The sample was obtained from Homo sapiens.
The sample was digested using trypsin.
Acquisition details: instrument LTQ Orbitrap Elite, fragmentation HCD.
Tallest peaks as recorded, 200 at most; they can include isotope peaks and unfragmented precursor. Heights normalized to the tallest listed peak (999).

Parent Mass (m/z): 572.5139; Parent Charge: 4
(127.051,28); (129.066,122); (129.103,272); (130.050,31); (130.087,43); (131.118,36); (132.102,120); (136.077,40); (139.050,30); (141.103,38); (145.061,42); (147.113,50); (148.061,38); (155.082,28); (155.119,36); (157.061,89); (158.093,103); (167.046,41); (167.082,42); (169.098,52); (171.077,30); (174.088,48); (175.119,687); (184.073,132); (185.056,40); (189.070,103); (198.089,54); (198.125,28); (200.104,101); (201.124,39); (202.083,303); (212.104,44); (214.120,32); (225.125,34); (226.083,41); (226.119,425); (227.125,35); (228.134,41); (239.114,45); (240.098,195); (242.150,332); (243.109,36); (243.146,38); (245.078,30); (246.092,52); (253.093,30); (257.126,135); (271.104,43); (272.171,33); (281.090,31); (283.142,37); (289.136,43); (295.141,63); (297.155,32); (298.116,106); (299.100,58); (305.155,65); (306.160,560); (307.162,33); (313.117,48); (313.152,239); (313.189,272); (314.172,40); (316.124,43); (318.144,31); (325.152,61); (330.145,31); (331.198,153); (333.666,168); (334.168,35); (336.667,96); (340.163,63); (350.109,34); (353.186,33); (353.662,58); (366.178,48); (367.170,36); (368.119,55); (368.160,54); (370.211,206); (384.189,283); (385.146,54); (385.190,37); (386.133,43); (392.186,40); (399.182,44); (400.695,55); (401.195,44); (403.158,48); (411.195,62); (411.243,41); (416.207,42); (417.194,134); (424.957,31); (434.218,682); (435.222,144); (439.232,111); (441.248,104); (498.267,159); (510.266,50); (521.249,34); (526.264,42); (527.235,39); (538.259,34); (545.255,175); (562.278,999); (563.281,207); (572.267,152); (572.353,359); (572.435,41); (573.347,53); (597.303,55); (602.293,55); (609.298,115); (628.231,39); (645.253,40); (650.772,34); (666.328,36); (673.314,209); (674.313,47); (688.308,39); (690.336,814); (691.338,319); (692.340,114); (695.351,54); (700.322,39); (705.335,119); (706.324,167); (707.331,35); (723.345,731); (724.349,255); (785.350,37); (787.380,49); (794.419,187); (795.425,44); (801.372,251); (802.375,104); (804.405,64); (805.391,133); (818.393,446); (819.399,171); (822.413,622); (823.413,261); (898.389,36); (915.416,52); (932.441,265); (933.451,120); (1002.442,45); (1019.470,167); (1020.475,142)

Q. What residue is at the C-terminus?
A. Arginine [R].

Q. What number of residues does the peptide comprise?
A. A total of 22 residues.

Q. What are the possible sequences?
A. APQSPQGGVMGGSNSNQQQQMR (confident)

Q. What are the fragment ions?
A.
int GS-H2O 127.051
a2+ 141.103
int GS 145.061
y1-NH3+ 158.093
b2+ 169.098
int SN-CO 174.088
y1+ 175.119
int SN-H2O 184.073
int MG 189.070
int PQ-CO 198.125
int SN 202.083
int GGV 214.120
int PQ 226.119
int PQ isotope 227.125
int NQ 243.109
int MGG 246.092
int QQ 257.126
int PQG 283.142
y2-NH3+ 289.136
int PQS-H2O 295.141
b3+ 297.155
int NSN-H2O 298.116
y2+ 306.160
y2+ isotope 307.162
int PQS 313.152
int NSN 316.124
int PQGG 340.163
b4-H2O+ 366.178
b4+ 384.189
b4+ isotope 385.190
int SNSN 403.158
y3-H2O+ 416.207
y3-NH3+ 417.194
y3+ 434.218
y3+ isotope 435.222
int PQGGV 439.232
y4-NH3+ 545.255
y4+ 562.278
y4+ isotope 563.281
b6+ 609.298
b7+ 666.328
y5-NH3+ 673.314
y5-NH3+ isotope 674.313
y5+ 690.336
y5+ isotope 691.338
y5+ 2nd isotope 692.340
a8+ 695.351
b8-H2O+ 705.335
b8+ 723.345
b8+ isotope 724.349
a9+ 794.419
a9+ isotope 795.425
y6-NH3+ 801.372
y6-NH3+ isotope 802.375
b9-H2O+ 804.405
b9-NH3+ 805.391
y6+ 818.393
y6+ isotope 819.399
b9+ 822.413
b9+ isotope 823.413
y7-NH3+ 915.416
y7+ 932.441
y7+ isotope 933.451
y8-NH3+ 1002.442
y8+ 1019.470
y8+ isotope 1020.475

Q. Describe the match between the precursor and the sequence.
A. Against the calculated m/z of 572.5130, the error is +1.5 ppm.

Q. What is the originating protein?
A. Transcriptional coactivator YAP1 (YAP1, P46937), residues 286 to 307.

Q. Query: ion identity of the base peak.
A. Ion: y4+. m/z: 562.278. Corresponds to the last 4 residues (QQMR), charge 1+.